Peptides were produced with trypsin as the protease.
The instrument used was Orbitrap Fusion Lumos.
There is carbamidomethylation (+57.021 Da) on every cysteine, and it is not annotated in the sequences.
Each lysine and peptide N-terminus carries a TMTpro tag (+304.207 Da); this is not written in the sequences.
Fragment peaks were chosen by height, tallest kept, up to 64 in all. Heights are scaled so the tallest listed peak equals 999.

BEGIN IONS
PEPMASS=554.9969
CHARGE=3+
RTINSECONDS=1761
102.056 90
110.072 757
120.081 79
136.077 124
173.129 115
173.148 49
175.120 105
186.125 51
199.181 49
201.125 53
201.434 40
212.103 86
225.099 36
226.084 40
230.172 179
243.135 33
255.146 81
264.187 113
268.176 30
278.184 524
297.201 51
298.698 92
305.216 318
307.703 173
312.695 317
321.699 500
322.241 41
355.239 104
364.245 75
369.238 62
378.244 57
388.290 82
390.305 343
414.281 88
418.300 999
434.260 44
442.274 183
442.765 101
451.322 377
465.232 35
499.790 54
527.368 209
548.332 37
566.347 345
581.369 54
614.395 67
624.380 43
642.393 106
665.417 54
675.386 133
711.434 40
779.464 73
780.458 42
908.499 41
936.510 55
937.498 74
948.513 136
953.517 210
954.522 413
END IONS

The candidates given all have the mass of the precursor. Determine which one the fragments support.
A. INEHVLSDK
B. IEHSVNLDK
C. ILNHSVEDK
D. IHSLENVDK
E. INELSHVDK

IHSLENVDK, candidate D. The b and y ion matches total 3 for A, 3 for B, 3 for C, 12 for D and 5 for E.

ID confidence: 99%
Fragment annotation:
* 102.056 = Imm-E
* 110.072 = Imm-H
* 173.129 = internal SL-28
* 201.125 = internal SL
* 225.099 = internal HS
* 243.135 = internal LE
* 278.184 = b2^2
* 305.216 = whole tag
* 312.695 = b3-18^2
* 321.699 = b3^2
* 369.238 = b4-18^2
* 378.244 = b4^2
* 390.305 = a1
* 418.300 = b1
* 442.765 = b5^2
* 451.322 = y1
* 499.790 = b6^2
* 527.368 = a2
* 548.332 = y2-18
* 566.347 = y2
* 614.395 = a3
* 624.380 = b3-18
* 642.393 = b3
* 665.417 = y3
* 779.464 = y4
* 908.499 = y5